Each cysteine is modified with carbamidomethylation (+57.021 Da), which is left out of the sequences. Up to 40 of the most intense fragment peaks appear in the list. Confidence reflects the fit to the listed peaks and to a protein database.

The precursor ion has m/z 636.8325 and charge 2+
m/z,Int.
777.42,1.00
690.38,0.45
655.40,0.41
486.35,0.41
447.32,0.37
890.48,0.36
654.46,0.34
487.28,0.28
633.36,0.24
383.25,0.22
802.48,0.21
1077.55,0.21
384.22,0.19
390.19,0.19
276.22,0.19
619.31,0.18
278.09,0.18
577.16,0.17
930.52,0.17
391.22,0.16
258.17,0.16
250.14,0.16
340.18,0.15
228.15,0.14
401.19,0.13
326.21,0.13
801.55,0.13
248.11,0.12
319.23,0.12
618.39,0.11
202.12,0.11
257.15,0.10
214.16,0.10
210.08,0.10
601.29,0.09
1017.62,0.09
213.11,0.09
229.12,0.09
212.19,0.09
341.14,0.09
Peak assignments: {"276.22": "y2", "486.35": "y4", "654.46": "y6", "801.55": "y7", "257.15": "b2", "401.19": "b4", "619.31": "b6", "258.17": "y2-H2O", "326.21": "b3-H2O", "383.25": "b4-H2O", "601.29": "b6-H2O"}
Proposed sequence: [+43.0058]-VNSGAFPAPIEK
P(correct): 0.90
PTMs: carbamylation on the N-terminus; Formula: C57H89N15O18; Theoretical neutral mass: 1271.6510 Da; Precursor mass error: -0.4 ppm; Explained intensity: 25%; Bonds covered: 6 of 11; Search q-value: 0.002

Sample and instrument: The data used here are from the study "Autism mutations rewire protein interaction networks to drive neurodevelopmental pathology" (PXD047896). The sample was sourced from Homo sapiens. Recorded for this sample: method: Orbitrap Fusion Lumos, label-free. Protease used: trypsin. Acquired with HCD fragmentation. Fragment m/z values are accurate only to about 0.5.